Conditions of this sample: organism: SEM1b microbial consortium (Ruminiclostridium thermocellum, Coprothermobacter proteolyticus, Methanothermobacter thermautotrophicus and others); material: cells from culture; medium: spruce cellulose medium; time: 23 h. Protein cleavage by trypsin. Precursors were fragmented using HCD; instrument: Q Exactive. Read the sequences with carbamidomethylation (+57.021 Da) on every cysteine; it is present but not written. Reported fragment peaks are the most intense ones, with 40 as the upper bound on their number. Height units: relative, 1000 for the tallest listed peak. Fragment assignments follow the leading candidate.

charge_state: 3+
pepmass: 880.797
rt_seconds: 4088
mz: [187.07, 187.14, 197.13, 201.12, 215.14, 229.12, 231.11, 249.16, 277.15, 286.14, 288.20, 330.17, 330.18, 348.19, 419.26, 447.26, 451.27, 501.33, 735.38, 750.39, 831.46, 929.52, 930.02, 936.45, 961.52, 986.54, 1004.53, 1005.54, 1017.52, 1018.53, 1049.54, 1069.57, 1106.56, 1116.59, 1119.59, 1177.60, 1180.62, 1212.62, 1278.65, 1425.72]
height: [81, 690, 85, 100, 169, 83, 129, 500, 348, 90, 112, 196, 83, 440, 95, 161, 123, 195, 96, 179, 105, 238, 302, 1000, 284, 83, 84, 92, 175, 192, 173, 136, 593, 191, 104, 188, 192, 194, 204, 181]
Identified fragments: 187.07 is int(DA); 201.12 is int(LN[Deamidated]-CO); 229.12 is int(LN[Deamidated]); 249.16 is a2; 277.15 is b2; 286.14 is int(LN[Deamidated]G); 288.20 is y2; 330.18 is b3-H2O; 348.19 is b3; 419.26 is a4; 447.26 is b4; 451.27 is y3; 750.39 is y6; 831.46 is b8; 936.45 is y8; 1017.52 is b10; 1049.54 is y9; 1106.56 is y10; 1116.59 is b11; 1177.60 is y11; 1278.65 is y12; 1425.72 is y13
Possible identities:
- YIAVLN[Deamidated]GVDAVVFTAGIGENNAYIR: good, 95%
Modifications: deamidation on N6
Chemical formula: C120H186N30O37
Theoretical neutral mass: 2639.3595 Da
Share of listed intensity explained: 60%
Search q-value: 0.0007
Protein: Acetate kinase (ackA, O52594)
Stretches of unproven order: Y1-I2, L5-V8, D9-A10, G18-E19, N20-A22, I24-R25